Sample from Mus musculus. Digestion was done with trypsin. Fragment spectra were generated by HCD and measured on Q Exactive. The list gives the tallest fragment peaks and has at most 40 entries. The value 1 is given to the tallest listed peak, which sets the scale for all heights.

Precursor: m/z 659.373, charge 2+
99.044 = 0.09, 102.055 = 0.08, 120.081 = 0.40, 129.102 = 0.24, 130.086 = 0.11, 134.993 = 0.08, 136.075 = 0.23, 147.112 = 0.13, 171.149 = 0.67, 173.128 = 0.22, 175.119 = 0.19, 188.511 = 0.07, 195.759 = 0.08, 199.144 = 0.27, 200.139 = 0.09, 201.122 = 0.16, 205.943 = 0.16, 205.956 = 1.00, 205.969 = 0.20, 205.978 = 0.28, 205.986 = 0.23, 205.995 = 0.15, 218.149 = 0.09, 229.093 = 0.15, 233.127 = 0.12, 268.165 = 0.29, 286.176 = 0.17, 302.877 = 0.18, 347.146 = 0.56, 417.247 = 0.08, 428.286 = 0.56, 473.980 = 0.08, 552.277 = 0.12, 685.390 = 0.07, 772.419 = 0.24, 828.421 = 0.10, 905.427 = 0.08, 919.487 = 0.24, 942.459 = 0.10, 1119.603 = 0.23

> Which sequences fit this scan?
{"VVSLFSEQPLAK": "99%"}

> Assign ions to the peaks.
Imm-E at 102.055, Imm-F at 120.081, y1-H2O at 129.102, y1-NH3 at 130.086, y1 at 147.112, a2 at 171.149, b2 at 199.144, y2-H2O at 200.139, y2-NH3 at 201.122, y2 at 218.149, b3-H2O at 268.165, b3 at 286.176, y4 at 428.286, y6 at 685.390, y7 at 772.419, y8 at 919.487, y10 at 1119.603